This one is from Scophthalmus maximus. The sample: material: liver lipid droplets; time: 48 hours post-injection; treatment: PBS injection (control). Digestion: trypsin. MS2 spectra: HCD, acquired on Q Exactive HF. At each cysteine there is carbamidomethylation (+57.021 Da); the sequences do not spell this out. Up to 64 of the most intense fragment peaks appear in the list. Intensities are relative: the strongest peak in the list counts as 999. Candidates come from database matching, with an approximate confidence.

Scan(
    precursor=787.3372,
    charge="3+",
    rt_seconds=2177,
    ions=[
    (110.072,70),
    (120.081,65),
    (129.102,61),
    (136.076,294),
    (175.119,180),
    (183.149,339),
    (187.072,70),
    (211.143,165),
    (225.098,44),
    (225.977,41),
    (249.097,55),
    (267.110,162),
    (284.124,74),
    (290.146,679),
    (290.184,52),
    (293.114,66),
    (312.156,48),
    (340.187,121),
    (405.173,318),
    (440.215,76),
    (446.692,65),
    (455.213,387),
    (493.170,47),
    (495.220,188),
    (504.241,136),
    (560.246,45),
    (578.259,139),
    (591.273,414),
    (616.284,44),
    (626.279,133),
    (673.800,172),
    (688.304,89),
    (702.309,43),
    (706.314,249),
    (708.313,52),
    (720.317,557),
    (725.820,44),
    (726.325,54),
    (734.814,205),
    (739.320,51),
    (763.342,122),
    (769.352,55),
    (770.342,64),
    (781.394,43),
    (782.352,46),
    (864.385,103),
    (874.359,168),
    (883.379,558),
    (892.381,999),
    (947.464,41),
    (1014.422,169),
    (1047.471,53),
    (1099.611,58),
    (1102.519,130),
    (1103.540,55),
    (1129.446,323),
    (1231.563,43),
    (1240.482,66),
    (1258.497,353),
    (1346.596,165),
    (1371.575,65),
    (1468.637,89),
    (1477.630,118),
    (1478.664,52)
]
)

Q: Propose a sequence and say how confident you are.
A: EHPDVQGEPIEDMYESVN(deam)DR
Estimated confidence: high, 99%

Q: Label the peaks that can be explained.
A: y1 +R at 175.119, y2 +D at 290.146, y3 +N(deam) at 405.173, y4 +V at 504.241, y5 +S at 591.273, y6 +E at 720.317, y7 +Y at 883.379, y8 +M at 1014.422, y9 +D at 1129.446, y10 +E at 1258.497, y11 +I at 1371.575, y12 +P at 1468.637, y12^2+ at 734.814, b2 +EH at 267.110, b5 +PDV at 578.259, b6 +Q at 706.314, b7 +G at 763.342, b8 +E at 892.381, b8^2+ at 446.692, b9^2+ +P at 495.220, b10 +I at 1102.519, b11 +E at 1231.563, b11^2+ at 616.284, b12 +D at 1346.596, b12^2+ at 673.800, b13 +M at 1477.630, b13^2+ at 739.320, y6-H2O at 702.309, y10-H2O at 1240.482, y12-H2O^2+ at 725.820, b2-H2O at 249.097, b5-H2O at 560.246, b6-H2O at 688.304, b8-H2O at 874.359, a8 at 864.385, int PI-CO at 183.149, int GE at 187.072, int PI at 211.143, int GEP at 284.124, int YE at 293.114, int PDV at 312.156, int EPI at 340.187, int PDVQ at 440.215, int PIED at 455.213, int PDVQGE at 626.279, Imm-H at 110.072, Imm-Y at 136.076, y12-H2O^2+ isotope at 726.325

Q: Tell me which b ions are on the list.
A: b2, b5, b6, b7, b8, b9, b10, b11, b12 and b13.

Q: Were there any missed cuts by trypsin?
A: No missed sites.

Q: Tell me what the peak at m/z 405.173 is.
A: m/z: 405.173 | Ion: y3 | Description: the last 3 residues (NDR), charge 1+